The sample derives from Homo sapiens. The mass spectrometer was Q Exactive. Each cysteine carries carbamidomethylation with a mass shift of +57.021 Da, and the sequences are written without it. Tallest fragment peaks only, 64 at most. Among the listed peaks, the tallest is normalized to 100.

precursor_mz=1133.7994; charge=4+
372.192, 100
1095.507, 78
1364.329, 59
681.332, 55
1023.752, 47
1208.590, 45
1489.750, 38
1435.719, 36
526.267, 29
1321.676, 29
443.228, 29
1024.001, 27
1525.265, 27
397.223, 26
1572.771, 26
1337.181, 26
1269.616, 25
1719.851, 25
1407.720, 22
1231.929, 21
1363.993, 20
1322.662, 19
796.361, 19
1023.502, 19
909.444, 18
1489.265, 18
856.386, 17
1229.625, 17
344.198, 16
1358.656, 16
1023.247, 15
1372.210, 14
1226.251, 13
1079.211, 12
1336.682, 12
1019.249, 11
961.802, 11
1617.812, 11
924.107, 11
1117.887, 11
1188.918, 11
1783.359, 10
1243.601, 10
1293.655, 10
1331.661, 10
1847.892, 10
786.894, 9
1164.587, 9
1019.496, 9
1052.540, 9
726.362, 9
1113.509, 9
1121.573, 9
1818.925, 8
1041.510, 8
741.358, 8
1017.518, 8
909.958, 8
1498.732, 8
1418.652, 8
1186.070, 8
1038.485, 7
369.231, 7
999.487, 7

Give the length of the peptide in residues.
Length: 39 residues.

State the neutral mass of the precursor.
Multiplying (m/z − 1.00728) by 4 gives a neutral mass of 4531.168 Da.

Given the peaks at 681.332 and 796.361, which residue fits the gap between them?
The difference is 115.029, which corresponds to aspartate (D), residue mass 115.027.

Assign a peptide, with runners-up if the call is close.
* (pyro)-QFLAPWIESQDWAYAASKESHATLVFHNLLGEIDQQYSR | 99%

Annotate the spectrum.
a3: 344.20
b3: 372.19
internal-PWI: 397.22
b4: 443.23
internal-PWIE: 526.27
y5: 681.33
b6: 726.36
internal-PWIESQ: 741.36
y13++: 786.89
y6: 796.36
y7: 909.44
y15++: 909.96
y8: 1038.49
y18++: 1052.54
y9: 1095.51
y20++: 1164.59
y31+++: 1188.92
y10: 1208.59
y32+++: 1231.93
y33+++: 1269.62
y11: 1321.68
y11 M+1: 1322.66
y34+++: 1331.66
y23++: 1336.68
y23++ M+1: 1337.18
y35+++: 1363.99
y35+++ M+1: 1364.33
y24++: 1372.21
y25++: 1407.72
y12: 1435.72
y26++: 1489.27
y26++ M+1: 1489.75
y13: 1572.77
y28++: 1617.81
y14: 1719.85
y15: 1818.93